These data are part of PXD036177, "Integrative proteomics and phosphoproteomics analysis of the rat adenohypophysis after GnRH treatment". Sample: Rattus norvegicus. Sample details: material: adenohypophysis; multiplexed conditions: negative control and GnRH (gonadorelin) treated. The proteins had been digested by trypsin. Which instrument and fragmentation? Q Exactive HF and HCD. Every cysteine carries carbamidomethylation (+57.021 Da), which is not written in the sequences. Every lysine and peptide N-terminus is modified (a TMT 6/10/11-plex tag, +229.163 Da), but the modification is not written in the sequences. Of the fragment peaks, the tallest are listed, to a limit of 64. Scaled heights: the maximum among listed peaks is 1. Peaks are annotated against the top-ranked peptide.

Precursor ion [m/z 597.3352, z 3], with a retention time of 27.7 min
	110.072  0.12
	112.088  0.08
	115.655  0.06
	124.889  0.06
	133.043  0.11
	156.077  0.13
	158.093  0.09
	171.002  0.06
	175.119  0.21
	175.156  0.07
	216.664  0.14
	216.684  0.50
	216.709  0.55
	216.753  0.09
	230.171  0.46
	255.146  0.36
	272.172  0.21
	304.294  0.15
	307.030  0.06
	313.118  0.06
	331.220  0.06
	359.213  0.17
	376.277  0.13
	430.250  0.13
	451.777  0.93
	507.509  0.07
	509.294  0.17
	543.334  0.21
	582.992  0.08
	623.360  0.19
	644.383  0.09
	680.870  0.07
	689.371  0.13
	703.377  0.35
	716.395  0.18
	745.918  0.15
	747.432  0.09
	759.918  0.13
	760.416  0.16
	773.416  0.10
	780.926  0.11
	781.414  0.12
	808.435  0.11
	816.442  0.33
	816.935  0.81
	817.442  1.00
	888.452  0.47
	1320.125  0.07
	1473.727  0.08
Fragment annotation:
m/z 175.119: y1
m/z 272.172: y2
m/z 451.777: y5^2
m/z 509.294: y6^2
m/z 680.870: y9^2
m/z 716.395: y10^2
m/z 359.213: b1
m/z 430.250: b2
m/z 543.334: b3
m/z 644.383: b4
m/z 773.416: b5
m/z 888.452: b6
m/z 623.360: b7^2
m/z 703.377: b8^2
m/z 759.918: b9^2
m/z 808.435: b10^2
m/z 158.093: y1-NH3
m/z 255.146: y2-NH3
m/z 331.220: a1
m/z 112.088: imm R-NH3
m/z 133.043: imm C(cam)
m/z 230.171: whole tag
m/z 760.416: b9^2+i
Shortlist:
1. EALTEDKCLPR | 0.99
Modifications: only the fixed ones | Formula: C71[13C]8H134N18[15N]2O24S | Share of listed intensity explained: 49% | Cleavages seen: 10 of 10 | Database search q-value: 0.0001 | Protein: Ubiquitin-like modifier-activating enzyme 1 (Uba1, Q5U300) | Position in protein: 437-447 | Taxon: Rattus norvegicus | Observed mass: 1788.984 Da